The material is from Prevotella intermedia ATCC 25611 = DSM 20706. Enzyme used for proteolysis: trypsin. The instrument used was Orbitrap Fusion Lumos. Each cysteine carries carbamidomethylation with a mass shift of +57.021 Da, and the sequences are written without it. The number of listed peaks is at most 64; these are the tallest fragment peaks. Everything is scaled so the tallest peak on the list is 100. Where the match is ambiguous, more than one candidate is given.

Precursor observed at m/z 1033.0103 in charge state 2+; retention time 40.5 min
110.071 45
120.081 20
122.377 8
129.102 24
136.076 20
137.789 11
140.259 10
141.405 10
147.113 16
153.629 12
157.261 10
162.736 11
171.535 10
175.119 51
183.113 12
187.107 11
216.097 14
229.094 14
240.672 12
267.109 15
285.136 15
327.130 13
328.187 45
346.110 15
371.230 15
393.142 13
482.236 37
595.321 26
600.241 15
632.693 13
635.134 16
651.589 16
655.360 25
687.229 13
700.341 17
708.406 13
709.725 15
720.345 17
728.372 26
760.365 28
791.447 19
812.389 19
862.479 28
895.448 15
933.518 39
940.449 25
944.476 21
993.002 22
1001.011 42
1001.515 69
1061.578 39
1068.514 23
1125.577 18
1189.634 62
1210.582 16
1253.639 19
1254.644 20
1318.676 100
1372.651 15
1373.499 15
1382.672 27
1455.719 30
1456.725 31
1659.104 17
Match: IVDAFHEQQAAM(+15.99)IIGSYR
Match probability: 0.99
Modified residues: oxidation on M12
Precursor mass error: -1.8 ppm
Bond coverage: 11 of 17
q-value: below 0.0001
Assigned peaks:
y(1) 175.119
y(4) 482.236
y(5) 595.321
y(6) 708.406
y(10) 1125.577
y(11) 1253.639
y(12) 1382.672
y(13)^2 760.365
b(3) 328.187
b(7) 812.389
b(8) 940.449
b(9) 1068.514
b(11) 1210.582
y(8)-64 862.479
y(9)-64 933.518
y(10)-64 1061.578
y(11)-64 1189.634
y(12)-64 1318.676
y(13)-64^2 728.372
precursor-64^2 1001.011
internal-IIGS 371.230
immonium H 110.071
immonium F 120.081
immonium Y 136.076
precursor-64^2 iso1 1001.515
y(11) iso1 1254.644